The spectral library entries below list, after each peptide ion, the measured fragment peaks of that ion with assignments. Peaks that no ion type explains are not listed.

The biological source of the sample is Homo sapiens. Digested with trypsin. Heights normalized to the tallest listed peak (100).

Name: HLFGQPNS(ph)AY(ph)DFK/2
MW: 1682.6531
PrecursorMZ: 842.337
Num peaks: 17
380.208 2 b3-H2O
455.239 7 b4
555.307 2 a5
565.293 4 b5-H2O
583.298 16 b5
687.227 3 b11-NH3(2+)
723.279 3 y5
792.287 3 y6-H3PO4
793.358 2 p-H3PO4(2+)
794.390 2 b7
1003.385 4 y8-H3PO4
1101.364 3 y8
1286.434 3 y10
1292.510 3 b11-H3PO4
1390.494 2 b11
1433.523 6 y11
1683.664 100 p
Confidence in the match: very strong, 99%

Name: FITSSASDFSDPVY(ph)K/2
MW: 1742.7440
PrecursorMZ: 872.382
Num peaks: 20
449.244 8 b4
586.268 7 y4
607.309 9 b6
639.254 7 y11-H2O(2+)
648.265 11 y11(2+)
694.343 7 b7
701.281 15 y5
788.321 2 y6
790.329 6 y14-NH3(2+)
863.879 7 p-NH3(2+)
935.379 7 y7
1050.419 5 y8
1137.461 5 y9
1158.493 8 b11
1208.484 2 y10
1295.526 4 y11
1382.546 5 y12
1483.602 3 y13
1597.669 2 b14
1743.753 100 p
Confidence in the match: very strong, 99%

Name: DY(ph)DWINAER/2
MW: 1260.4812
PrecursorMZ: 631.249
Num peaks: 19
302.111 5 internal DW
331.072 24 a2
359.068 21 b2
375.200 25 y3
446.097 5 a3
456.078 3 b3-H2O
472.215 16 y4-NH3
474.090 100 b3
489.244 94 y4
564.725 4 y8-H2O(2+)
602.325 98 y5
622.238 5 p-H2O(2+)
622.732 3 p-NH3(2+)
642.157 6 b4-H2O
660.170 58 b4
773.255 13 b5
788.405 64 y6
886.413 10 y7-NH3
903.430 73 y7
Confidence in the match: very strong, 99%